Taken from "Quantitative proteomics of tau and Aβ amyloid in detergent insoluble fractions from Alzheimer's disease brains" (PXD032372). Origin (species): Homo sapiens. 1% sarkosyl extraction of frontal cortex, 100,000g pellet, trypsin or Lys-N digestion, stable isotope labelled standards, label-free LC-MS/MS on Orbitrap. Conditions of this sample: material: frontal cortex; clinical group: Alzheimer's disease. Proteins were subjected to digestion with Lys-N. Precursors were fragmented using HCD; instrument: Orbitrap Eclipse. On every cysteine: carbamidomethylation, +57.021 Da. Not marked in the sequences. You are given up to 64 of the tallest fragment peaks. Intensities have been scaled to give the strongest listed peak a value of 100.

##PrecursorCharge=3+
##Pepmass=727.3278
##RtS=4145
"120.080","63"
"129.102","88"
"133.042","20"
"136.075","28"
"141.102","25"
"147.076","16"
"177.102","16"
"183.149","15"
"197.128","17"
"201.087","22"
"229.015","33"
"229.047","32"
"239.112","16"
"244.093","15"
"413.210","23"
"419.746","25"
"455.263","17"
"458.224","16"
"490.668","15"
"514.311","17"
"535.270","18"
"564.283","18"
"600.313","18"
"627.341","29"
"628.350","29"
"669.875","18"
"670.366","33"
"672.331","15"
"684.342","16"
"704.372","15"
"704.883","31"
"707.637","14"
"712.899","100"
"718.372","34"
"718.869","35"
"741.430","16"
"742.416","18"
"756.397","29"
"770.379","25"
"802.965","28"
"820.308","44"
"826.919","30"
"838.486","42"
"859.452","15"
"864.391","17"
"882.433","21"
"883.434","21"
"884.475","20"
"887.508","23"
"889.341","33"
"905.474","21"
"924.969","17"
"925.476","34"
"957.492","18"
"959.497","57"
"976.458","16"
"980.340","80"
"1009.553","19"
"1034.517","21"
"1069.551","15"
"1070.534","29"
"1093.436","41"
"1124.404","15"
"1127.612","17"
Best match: KEAESCDCLQGFQLTHSLG (prob. 0.90)
Chemical formula: C90H142N26O33S2
Theoretical neutral mass: 2178.9674 Da
Explained intensity: 28%
Bonds covered: 7 of 18
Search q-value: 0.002
Specificity: one end was not made by the enzyme
Residues the ladder does not order: K1-E4, S5-D7, G11-Q13, L14-T15, H16-G19
Ions assigned:
ion	m/z
b8+	980.34
immonium F	120.08
y9+	959.50
b7+	820.31
b9+	1093.44
y6+	627.34
y10-NH3+	1070.53
y4+	413.21
y8-H2O+	884.48
immonium C(cam)	133.04
y10-H2O++	535.27
b4+	458.22
y12-NH3++	672.33
y10-H2O+	1069.55
b8++	490.67